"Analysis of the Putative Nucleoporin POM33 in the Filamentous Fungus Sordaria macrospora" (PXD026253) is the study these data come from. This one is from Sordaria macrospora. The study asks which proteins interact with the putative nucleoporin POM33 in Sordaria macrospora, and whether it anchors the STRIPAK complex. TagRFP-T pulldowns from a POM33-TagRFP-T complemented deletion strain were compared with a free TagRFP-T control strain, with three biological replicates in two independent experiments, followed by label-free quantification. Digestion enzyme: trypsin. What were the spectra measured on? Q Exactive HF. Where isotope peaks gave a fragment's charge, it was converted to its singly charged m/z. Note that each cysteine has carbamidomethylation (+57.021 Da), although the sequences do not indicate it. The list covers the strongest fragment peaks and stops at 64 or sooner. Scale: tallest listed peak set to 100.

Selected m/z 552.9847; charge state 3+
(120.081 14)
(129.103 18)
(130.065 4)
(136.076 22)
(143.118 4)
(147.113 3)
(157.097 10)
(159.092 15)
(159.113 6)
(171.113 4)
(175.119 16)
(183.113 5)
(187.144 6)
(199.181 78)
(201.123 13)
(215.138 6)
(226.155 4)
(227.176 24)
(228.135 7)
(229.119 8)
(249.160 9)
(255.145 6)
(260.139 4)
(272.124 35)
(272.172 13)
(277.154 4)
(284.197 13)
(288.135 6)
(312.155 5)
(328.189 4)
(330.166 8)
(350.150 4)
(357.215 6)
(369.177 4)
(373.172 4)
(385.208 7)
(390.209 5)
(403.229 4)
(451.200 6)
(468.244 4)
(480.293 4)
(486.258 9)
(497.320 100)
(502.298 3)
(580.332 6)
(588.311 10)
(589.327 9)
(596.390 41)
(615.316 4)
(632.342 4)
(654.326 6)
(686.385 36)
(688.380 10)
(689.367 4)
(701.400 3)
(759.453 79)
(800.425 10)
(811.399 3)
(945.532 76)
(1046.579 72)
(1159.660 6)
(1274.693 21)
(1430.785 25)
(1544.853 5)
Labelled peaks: 175.119 = y1; 272.172 = y2; 497.320 = y4; 249.160 = y4++; 596.390 = y5; 759.453 = y6; 945.532 = y7; 1046.579 = y8; 1159.660 = y9; 580.332 = y9++; 1274.693 = y10; 1430.785 = y12; 227.176 = b2; 284.197 = b3; 255.145 = y2-NH3; 480.293 = y4-NH3; 199.181 = a2; 129.103 = internal-GV-CO; 143.118 = internal-LG-CO; 157.097 = internal-GV; 171.113 = internal-LG; 187.144 = internal-LT-CO; 201.123 = internal-DL-CO; 215.138 = internal-LT; 226.155 = internal-PK; 229.119 = internal-DL; 260.139 = internal-TW-CO; 272.124 = internal-GVD; 288.135 = internal-TW; 312.155 = internal-DLT-H2O; 328.189 = internal-VDL; 330.166 = internal-DLT; 350.150 = internal-WY; 385.208 = internal-LGVD; 451.200 = internal-TWY; 136.076 = immonium Y; 159.092 = immonium W
First choice: LLGVDLTWYVPKPR (99%)
PTMs: none
Monoisotopic mass: 1655.9399 Da
Precursor error: -4.6 ppm
Share of listed intensity explained: 81%
Bonds covered: 11 of 13
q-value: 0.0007
Precursor neutral mass: 1655.932 Da
Residues whose order the peaks leave open: P11-K12